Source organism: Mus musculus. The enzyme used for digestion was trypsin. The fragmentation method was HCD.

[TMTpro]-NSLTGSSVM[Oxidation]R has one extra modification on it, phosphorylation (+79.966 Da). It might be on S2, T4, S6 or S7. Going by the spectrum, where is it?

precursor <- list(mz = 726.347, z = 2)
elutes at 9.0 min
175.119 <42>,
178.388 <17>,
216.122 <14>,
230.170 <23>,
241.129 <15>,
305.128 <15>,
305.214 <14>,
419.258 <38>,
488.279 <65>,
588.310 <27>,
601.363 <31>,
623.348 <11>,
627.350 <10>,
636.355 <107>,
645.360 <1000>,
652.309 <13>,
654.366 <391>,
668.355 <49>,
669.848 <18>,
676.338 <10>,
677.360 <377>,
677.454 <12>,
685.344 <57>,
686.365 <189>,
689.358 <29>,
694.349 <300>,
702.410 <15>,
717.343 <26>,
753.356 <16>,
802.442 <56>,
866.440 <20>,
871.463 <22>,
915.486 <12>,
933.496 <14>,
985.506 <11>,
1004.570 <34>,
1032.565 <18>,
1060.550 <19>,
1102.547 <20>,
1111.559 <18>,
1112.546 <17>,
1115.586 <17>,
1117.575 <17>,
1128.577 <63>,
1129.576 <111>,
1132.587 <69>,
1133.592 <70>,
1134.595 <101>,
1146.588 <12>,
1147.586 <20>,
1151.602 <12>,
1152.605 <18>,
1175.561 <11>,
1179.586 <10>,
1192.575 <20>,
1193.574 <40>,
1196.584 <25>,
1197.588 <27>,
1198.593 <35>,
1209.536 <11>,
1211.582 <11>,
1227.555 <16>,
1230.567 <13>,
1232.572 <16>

Modification site S2, peptide [TMTpro]-NS[Phospho]LTGSSVM[Oxidation]R. There is a fit between y7 at 753.356 and y8 at 866.440 and S2, and none between y7 at 753.356 and y8 at 866.440 and T4. The evidence from y6 at 652.309, y7 at 753.356 and y8 at 866.440 fits S2 and not S6. The assignment to S2 agrees with y6 at 652.309, y7 at 753.356 and y8 at 866.440, while the assignment to S7 does not.

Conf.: 0.99
Fragment assignments: y1 175.119 | y6 652.309 | y7 753.356 | y8 866.440 | b1 419.258 | y2-NH3 305.128 | y6-CH4SO 588.310 | y7-CH4SO 689.358 | y8-CH4SO 802.442 | b2-H3PO4 488.279 | b3-H3PO4 601.363 | b4-H3PO4 702.410 | b7-H3PO4 933.496 | b8-H3PO4 1032.565 | precursor-H3PO4++ 677.360 | precursor-CH4SO++ 694.349 | precursor-H2O++ 717.343 | whole tag 305.214